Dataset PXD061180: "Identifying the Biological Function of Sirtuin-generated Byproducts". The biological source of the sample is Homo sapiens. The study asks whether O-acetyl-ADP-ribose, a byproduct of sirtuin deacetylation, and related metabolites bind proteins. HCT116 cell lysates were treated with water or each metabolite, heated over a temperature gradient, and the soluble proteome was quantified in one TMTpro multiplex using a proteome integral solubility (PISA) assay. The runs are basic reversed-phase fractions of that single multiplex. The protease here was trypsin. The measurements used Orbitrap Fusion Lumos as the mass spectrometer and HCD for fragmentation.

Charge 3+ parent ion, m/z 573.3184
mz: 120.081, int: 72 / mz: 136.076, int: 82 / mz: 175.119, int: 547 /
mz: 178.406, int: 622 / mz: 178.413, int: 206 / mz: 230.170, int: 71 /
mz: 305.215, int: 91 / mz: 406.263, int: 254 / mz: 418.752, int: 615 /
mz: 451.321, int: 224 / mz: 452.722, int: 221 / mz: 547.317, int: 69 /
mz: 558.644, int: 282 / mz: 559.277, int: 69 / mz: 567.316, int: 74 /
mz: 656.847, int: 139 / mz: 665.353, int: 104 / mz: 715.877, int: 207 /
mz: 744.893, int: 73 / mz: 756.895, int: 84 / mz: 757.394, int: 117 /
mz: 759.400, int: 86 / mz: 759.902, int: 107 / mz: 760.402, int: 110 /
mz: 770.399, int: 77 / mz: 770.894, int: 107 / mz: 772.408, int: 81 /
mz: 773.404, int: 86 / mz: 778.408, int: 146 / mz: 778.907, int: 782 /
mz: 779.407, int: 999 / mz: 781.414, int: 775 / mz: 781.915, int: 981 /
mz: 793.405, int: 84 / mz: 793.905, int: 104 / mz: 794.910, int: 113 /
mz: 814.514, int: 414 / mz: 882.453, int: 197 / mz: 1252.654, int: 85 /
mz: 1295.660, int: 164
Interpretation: (+304.21)-TPYTDVNIVTIR, carrying a sodium ion in place of a proton (+21.982 Da) at an undetermined site
How sure: tentative, 40%
Other contenders: nothing close
Measured neutral mass: 1716.933 Da
Identified fragments: {"136.076": "immonium Y", "175.119": "y1+", "305.215": "intact tag", "406.263": "b1+", "567.316": "prec-H2O+++", "656.847": "y11++", "814.514": "y7+", "1295.660": "y11-NH3+"}